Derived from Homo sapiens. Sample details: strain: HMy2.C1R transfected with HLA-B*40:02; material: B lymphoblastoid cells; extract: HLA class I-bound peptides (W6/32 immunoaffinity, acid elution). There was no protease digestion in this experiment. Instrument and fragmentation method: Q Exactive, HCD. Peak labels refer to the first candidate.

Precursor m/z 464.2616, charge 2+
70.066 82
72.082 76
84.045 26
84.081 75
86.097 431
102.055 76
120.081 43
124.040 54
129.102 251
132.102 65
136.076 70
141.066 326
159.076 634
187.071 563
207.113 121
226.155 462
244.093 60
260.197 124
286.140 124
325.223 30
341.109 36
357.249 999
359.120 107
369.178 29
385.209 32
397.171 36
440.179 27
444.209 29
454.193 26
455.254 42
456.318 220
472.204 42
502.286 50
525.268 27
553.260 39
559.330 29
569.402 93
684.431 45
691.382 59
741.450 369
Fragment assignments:
- 357.249: y3+
- 159.076: a2+
- 187.071: b2+
- 226.155: int PK
- 86.097: imm. L/I
- 741.450: y7+
- 456.318: y4+
- 286.140: int GDI
- 260.197: y2+
- 359.120: b4+
- 569.402: y5+
- 70.066: imm. P
- 72.082: imm. V
- 102.055: imm. E
- 84.081: imm. K-NH3
- 132.102: y1+
- 244.093: b3+
- 684.431: y6+
- 472.204: b5+
- 455.254: precursor-H2O++
- 553.260: b6-H2O+
- 341.109: b4-H2O+
- 385.209: int GDIV
- 325.223: int VPK
- 444.209: a5+
- 454.193: b5-H2O+
- 84.045: imm. E-H2O
Candidate: GEGDIVPKI (99%)
Molecular formula: C41H70N10O14
Monoisotopic mass: 926.5073 Da
Precursor error: +1.5 ppm
Matched intensity: 81%
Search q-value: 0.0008
Source protein: Kinesin-like protein KIF20A (KIF20A, O95235)
Protein positions: 393-401
Taxon: Homo sapiens
Observed mass: 926.509 Da
Residues the ladder does not order: G1-E2